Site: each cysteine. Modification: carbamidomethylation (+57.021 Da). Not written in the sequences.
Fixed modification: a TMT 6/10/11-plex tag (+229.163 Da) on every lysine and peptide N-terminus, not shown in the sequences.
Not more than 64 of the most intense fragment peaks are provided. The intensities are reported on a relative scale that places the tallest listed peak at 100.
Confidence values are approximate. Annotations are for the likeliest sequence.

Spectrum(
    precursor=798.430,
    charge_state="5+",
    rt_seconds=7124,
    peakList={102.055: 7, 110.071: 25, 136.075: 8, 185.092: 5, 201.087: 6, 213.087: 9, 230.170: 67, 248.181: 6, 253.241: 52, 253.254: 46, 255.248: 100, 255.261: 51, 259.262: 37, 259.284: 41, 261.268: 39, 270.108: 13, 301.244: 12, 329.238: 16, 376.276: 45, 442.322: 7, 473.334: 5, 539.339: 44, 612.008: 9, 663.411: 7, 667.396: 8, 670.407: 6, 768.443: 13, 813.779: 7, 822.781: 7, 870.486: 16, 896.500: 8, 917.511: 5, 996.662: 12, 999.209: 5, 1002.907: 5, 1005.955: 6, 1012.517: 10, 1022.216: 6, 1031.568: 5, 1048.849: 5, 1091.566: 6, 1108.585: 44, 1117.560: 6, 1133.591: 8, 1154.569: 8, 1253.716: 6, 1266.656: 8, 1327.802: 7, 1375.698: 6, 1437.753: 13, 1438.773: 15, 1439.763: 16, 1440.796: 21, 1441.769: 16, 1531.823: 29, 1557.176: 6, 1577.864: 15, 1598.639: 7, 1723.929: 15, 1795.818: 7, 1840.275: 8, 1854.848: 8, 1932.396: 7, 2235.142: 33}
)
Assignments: y1 = 376.276; y2 = 539.339; y3 = 667.396; y4 = 768.443; y6 = 896.500; y8 = 1108.585; b6 = 996.662; b9 2+ = 663.411; b12 = 1723.929; b18 3+ = 822.781; b22 2+ = 1440.796; y8-NH3 = 1091.566; b21-NH3 2+ = 1375.698; PDG internal = 270.108; imm. E = 102.055; imm. H = 110.071; imm. Y = 136.075; tag ion = 230.170
Sequence: KAGAPLTVETCHHYLSLEAETIPDGATQYK
Probability: 90%
Modifications: only the fixed ones; Calculated monoisotopic mass: 3987.1020 Da; Bonds covered: 10 of 29; From protein: allantoinase (MGAL_10B027128, A0A8B6DPN2); Organism: Mytilus galloprovincialis; Order taken from the database: K1-L6, T7-E9, T10-H12, H13-E18, A19-I22, P23-D24, G25-A26

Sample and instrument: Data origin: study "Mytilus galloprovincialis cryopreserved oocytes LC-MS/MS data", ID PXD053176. Species sampled: Mytilus galloprovincialis. Sample conditions: material: oocytes; multiplexed conditions: seawater control, DMSO 1.5 M, ethylene glycol 1.5 M, each cryoprotectant with flash freezing or monitored slow freezing; fraction: 5. Enzyme: trypsin. Mass spectrometer used: LTQ Orbitrap Elite.